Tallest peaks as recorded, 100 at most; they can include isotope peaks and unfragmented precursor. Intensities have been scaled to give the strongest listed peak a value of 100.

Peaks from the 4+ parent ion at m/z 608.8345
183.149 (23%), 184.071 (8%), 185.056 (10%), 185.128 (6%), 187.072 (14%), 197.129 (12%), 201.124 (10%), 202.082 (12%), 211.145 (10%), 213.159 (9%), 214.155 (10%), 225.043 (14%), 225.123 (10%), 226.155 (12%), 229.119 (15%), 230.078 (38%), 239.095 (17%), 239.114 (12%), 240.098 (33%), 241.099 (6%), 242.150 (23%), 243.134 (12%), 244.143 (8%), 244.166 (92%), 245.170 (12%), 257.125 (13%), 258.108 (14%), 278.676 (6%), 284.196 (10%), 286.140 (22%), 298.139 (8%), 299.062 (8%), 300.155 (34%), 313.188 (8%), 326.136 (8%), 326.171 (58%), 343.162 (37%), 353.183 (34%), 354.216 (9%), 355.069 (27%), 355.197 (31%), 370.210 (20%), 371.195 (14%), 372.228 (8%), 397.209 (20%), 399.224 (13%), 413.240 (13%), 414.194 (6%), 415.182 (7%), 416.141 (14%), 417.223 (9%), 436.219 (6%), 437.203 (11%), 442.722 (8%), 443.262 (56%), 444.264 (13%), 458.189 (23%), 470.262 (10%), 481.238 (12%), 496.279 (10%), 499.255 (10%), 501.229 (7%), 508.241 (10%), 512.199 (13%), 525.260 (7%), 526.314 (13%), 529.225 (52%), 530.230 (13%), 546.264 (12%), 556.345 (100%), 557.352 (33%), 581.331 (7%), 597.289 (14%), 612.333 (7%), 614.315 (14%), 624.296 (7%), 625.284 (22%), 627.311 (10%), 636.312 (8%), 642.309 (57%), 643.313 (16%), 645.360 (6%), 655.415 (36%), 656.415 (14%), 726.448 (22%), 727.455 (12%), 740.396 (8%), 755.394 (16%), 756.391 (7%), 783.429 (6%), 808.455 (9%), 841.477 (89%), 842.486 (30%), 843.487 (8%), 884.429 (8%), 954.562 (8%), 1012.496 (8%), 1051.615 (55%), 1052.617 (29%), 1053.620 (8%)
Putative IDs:
  NDIDALIEQLQQPLDAVLAQPK [very strong]
Molecular formula: C107H178N28O36 | Explained intensity: 84% | Cleavages seen: 17 of 21 | Measured neutral mass: 2431.309 Da | Order not fixed by the main ion series: N1-D2, L10-Q12, P21-K22
Peak annotations:
  244.17 y2+
  372.23 y3+
  443.26 y4+
  556.35 y5+
  278.68 y5++
  655.42 y6+
  726.45 y7+
  841.48 y8+
  954.56 y9+
  1051.62 y10+
  526.31 y10++
  230.08 b2+
  343.16 b3+
  458.19 b4+
  529.23 b5+
  642.31 b6+
  755.39 b7+
  884.43 b8+
  1012.50 b9+
  226.16 y2-H2O+
  354.22 y3-H2O+
  355.20 y3-NH3+
  581.33 y11-H2O++
  645.36 y12-H2O++
  326.14 b3-NH3+
  512.20 b5-NH3+
  624.30 b6-H2O+
  625.28 b6-NH3+
  202.08 a2+
  501.23 a5+
  614.32 a6+
  183.15 internal PL-CO
  185.13 internal AL
  187.07 internal DA
  201.12 internal DI-CO
  211.15 internal PL
  213.16 internal VL
  214.16 internal QL-CO
  225.12 internal IE-H2O
  229.12 internal DI
  240.10 internal EQ-H2O
  242.15 internal QL
  243.13 internal IE
  257.13 internal QQ
  258.11 internal EQ
  284.20 internal AVL
  286.14 internal DAV
  300.16 internal IDA
  313.19 internal LAQ
  326.17 internal PLD
  353.18 internal IEQ-H2O
  370.21 internal QLQ
  371.20 internal IEQ
  397.21 internal PLDA
  399.22 internal LDAV
  413.24 internal IDAL
  415.18 internal DIDA
  496.28 internal PLDAV
  499.26 internal EQLQ
  241.10 internal EQ-H2O isotope
  245.17 y2+ isotope
  444.26 y4+ isotope
  530.23 b5+ isotope
  557.35 y5+ isotope
  643.31 b6+ isotope
  656.42 y6+ isotope
  727.46 y7+ isotope
  756.39 b7+ isotope
  842.49 y8+ isotope
  843.49 y8+ 2nd isotope
  1052.62 y10+ isotope
  1053.62 y10+ 2nd isotope

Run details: Cleavage enzyme: trypsin. Fragmentation | HCD.